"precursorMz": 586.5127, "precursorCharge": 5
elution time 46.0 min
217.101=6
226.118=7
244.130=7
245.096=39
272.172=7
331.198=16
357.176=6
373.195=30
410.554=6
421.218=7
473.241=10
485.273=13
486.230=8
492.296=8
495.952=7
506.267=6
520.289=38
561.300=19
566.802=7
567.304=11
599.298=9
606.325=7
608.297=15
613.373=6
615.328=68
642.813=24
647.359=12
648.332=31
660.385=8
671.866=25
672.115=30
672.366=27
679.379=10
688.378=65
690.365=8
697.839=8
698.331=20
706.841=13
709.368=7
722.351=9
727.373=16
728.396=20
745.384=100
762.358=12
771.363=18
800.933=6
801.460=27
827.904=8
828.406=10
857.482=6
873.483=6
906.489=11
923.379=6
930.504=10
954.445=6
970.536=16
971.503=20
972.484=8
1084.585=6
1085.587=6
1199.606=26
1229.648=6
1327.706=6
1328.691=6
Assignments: 272.172 [y2 +PR], 561.300 [y5 +STT], 648.332 [y6 +S], 745.384 [y7 +P], 373.195 [y7²⁺], 873.483 [y8 +K], 566.802 [y11²⁺ +TSA], 1229.648 [y12 +P], 615.328 [y12²⁺], 410.554 [y12³⁺], 679.379 [y13²⁺ +K], 495.952 [y14³⁺ +K], 800.933 [y15²⁺ +D], 857.482 [y16²⁺ +I], 245.096 [b2 +PM(+15.99)], 486.230 [b9²⁺], 608.297 [b11²⁺ +PF], 722.351 [b13²⁺ +ID], 567.304 [b15³⁺ +KK], 727.373 [y7-H2O], 606.325 [y12-H2O²⁺], 970.536 [y18-H2O²⁺], 954.445 [b9-NH3], 217.101 [a2], 244.130 [internal DK], 357.176 [internal PTSA], 473.241 [internal PFID], 485.273 [internal PTSAK]
Proposed peptides: {"PM(+15.99)PSRPSTTPFIDKKPTSAKPSSTTPR": 0.98}
Mods: oxidation on M2 | Formula: C127H210N36O41S | Matched intensity: 47% | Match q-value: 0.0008 | Species: Homo sapiens | Precursor neutral mass: 2927.527 Da | Order taken from the database: P1-M2, P3-T9, P10-F11, T17-A19, S23-T25, P26-R27

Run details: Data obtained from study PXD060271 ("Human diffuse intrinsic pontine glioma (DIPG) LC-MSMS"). The sample comes from Homo sapiens. Sample conditions: material: cells; extract: anti-Flag immunoprecipitation. Enzymatic digestion was performed using trypsin. Measured on Q Exactive HF (HCD).